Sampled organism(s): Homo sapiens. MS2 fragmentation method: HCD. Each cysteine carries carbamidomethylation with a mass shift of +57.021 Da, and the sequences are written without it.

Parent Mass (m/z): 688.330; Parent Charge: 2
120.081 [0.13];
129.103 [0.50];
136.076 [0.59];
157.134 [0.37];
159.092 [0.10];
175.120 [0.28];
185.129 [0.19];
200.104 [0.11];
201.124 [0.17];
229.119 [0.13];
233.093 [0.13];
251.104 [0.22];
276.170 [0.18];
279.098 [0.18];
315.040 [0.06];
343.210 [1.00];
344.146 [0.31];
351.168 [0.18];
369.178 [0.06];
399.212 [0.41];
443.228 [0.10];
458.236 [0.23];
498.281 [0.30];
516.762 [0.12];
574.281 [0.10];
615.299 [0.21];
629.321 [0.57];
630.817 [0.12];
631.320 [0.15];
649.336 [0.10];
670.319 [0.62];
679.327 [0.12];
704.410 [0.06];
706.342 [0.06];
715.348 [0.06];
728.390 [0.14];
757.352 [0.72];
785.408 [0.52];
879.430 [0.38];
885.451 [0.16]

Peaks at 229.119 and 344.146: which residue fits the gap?
The interval measures 115.027 and matches aspartate (D), residue mass 115.027.

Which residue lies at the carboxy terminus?
Arginine, written R.

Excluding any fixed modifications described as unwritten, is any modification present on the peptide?
No, none to report.

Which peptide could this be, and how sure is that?
DLDFKSPDDPAR
P(correct): 99%

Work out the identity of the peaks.
343.21	y3
757.35	y7
670.32	y6
344.15	b3
175.12	y1
458.24	y4
276.17	int FK
201.12	a2
885.45	y8
631.32	y11++ iso1
120.08	imm(F)
229.12	b2
516.76	y9++
630.82	y11++
679.33	p-H2O++
574.28	y10++
443.23	y8++
706.34	b6

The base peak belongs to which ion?
For m/z 343.210, the assignment is y3: the last 3 residues (PAR), charge 1+.